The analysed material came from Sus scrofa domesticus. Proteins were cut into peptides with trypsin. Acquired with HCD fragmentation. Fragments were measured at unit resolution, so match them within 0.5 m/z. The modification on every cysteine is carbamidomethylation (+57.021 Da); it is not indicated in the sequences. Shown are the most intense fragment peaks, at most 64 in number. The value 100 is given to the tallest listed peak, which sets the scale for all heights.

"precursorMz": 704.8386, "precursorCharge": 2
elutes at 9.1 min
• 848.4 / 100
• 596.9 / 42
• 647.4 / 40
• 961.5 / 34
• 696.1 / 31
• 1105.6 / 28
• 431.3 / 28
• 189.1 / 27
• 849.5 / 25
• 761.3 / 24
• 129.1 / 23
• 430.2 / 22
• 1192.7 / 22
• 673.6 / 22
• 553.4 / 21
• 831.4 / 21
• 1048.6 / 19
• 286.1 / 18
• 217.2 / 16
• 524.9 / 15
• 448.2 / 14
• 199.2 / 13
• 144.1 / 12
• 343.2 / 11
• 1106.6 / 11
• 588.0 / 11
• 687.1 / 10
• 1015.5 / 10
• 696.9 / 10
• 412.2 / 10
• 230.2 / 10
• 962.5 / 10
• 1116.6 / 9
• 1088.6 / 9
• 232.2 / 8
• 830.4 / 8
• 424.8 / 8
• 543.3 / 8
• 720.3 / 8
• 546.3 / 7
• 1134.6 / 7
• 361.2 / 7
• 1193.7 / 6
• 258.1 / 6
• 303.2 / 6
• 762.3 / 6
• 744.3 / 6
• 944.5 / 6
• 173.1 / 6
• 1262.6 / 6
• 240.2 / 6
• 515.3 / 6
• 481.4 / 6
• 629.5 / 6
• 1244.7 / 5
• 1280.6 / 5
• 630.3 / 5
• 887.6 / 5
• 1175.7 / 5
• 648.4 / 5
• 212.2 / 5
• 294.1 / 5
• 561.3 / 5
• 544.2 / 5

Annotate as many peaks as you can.
431.3: y3; 546.3: y4; 647.4: y5; 761.3: y6; 848.4: y7; 424.8: y7^2; 961.5: y8; 481.4: y8^2; 1048.6: y9; 524.9: y9^2; 1105.6: y10; 553.4: y10^2; 1192.7: y11; 596.9: y11^2; 217.2: b2; 361.2: b4; 448.2: b5; 561.3: b6; 1134.6: b11; 1262.6: b12; 129.1: y1-H2O; 258.1: y2-NH3; 629.5: y5-H2O; 830.4: y7-H2O; 831.4: y7-NH3; 944.5: y8-NH3; 1088.6: y10-NH3; 1175.7: y11-NH3; 588.0: y11-H2O^2; 199.2: b2-H2O; 286.1: b3-H2O; 343.2: b4-H2O; 430.2: b5-H2O; 543.3: b6-H2O; 1116.6: b11-H2O; 1244.7: b12-H2O; 189.1: a2; 696.1: precursor-H2O^2; 849.5: y7 iso1; 962.5: y8 iso1; 1106.6: y10 iso1; 1193.7: y11 iso1

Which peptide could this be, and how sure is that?
DTSGSISNTDRQK (prob. 0.99)

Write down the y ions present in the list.
y3, y4, y5, y6, y7, y8, y9, y10 and y11.

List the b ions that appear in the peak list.
b2, b4, b5, b6, b11 and b12.